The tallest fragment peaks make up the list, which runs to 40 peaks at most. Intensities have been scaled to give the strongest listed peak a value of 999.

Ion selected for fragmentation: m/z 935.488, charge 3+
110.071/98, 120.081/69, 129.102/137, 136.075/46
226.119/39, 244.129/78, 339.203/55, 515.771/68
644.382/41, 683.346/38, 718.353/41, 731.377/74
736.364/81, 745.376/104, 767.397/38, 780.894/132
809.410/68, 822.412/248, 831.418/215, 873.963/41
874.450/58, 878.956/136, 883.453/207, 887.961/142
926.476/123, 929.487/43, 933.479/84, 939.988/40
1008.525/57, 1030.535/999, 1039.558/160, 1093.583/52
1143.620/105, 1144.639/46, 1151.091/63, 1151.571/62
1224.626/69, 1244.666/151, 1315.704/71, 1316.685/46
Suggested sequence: GVSLFDGLHIPESHATLPSCVSPATIR - 99%
Modifications: none
Explained intensity: 88%
From protein: Enolase C-terminal domain-containing protein (Amuc_1816, B2UN23)
Position in protein: 82-108
Protein's organism: Akkermansia muciniphila
Identified fragments:
m/z 1030.535: y10
m/z 822.412: b16-H2O++
m/z 831.418: b16++
m/z 883.453: y17++
m/z 1039.558: b10
m/z 1244.666: y12
m/z 887.961: b17++
m/z 129.102: a2
m/z 878.956: b17-H2O++
m/z 780.894: b15++
m/z 926.476: b9
m/z 1143.620: y11
m/z 745.376: b14++
m/z 110.071: imm. H
m/z 933.479: y9
m/z 736.364: b14-H2O++
m/z 244.129: b3
m/z 1315.704: y13
m/z 120.081: imm. F
m/z 1224.626: y23++
m/z 515.771: y10++
m/z 1151.091: y22++
m/z 874.450: y17-H2O++
m/z 1008.525: y19++
m/z 339.203: b4-H2O
m/z 1093.583: y21++
m/z 929.487: prec-H2O+++
m/z 939.988: y18++
m/z 226.119: b3-H2O

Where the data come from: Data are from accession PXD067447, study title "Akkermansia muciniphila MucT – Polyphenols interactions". The material is from Akkermansia muciniphila ATCC BAA-835. Conditions of this sample: strain: MucT (ATCC BAA-835); material: cells; medium: basal medium; treatment: vehicle control; time: 12 h. Proteolytic enzyme: trypsin. Spectra were acquired by HCD fragmentation; the instrument was Orbitrap Exploris 480.